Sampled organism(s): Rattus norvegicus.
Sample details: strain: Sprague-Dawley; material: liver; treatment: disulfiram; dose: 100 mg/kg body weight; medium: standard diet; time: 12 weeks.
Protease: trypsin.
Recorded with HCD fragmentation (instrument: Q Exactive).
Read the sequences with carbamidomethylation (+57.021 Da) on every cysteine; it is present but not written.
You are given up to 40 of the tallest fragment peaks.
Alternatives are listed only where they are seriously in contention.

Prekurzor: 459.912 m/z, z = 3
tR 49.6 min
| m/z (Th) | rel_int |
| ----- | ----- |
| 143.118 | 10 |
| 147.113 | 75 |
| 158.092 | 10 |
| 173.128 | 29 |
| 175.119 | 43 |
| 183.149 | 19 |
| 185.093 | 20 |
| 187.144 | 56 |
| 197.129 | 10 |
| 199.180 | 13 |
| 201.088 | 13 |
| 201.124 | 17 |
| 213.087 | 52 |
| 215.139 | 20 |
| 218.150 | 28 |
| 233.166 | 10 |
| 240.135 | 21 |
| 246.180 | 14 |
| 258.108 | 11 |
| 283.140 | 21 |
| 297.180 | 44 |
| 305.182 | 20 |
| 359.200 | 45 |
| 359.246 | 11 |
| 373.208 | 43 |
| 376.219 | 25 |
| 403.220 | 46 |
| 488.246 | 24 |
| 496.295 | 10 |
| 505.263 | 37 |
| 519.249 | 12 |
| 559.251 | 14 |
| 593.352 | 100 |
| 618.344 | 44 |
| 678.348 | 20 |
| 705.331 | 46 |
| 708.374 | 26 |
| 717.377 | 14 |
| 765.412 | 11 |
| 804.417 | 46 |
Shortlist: {"KHSM(ox)LFIEASAK": "firm, 99%"}
Formula: C61H100N16O18S
Intensity explained: 23%
Cleavages seen: 7 of 11
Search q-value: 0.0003
Ion assignments: y1 +K = 147.113 | y2 +A = 218.150 | y3 +S = 305.182 | y4 +A = 376.219 | y5 +E = 505.263 | y6 +I = 618.344 | y7 +F = 765.412 | y2-NH3 = 201.124